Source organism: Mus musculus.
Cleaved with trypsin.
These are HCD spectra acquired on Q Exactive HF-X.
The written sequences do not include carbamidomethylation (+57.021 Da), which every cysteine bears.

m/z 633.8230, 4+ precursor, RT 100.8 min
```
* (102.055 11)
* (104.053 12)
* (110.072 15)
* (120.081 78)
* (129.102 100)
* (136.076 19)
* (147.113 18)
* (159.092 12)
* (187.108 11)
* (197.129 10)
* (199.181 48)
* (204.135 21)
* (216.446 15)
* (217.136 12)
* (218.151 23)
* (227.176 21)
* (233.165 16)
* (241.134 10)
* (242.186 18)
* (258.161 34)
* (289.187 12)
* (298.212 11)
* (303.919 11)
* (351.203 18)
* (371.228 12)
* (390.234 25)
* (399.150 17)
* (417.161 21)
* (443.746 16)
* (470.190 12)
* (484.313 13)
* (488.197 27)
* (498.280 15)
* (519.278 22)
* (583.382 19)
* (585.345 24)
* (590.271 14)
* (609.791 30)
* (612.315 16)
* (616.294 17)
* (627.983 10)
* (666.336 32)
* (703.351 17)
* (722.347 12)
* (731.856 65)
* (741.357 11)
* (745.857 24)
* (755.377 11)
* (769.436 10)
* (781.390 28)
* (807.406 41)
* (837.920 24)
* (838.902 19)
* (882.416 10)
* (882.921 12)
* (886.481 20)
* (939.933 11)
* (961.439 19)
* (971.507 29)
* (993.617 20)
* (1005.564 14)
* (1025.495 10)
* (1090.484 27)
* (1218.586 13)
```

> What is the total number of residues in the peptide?
The peptide has 22 residues.

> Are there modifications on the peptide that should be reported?
No modification to report.

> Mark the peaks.
147.113  y(1) +K
204.135  y(2) +G
351.203  y(3) +F
612.315  y(5) +NF
741.357  y(6) +E
961.439  y(8) +GY
1090.484  y(9) +E
1218.586  y(10) +K
609.791  y(10)^2
666.336  y(11)^2 +L
731.856  y(12)^2 +M
781.390  y(13)^2 +V
838.902  y(14)^2 +D
882.416  y(15)^2 +S
939.933  y(16)^2 +D
242.186  b(2) +LK
371.228  b(3) +E
484.313  b(4) +I
583.382  b(5) +V
971.507  b(9)
129.102  y(1)-18
187.108  y(2)-17
417.161  DSDV internal
102.055  immonium E
104.053  immonium M
120.081  immonium F
136.076  immonium Y
882.921  y(15)^2 M+1

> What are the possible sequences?
LKEIVADSDVMLKEGYENFFGK, 99%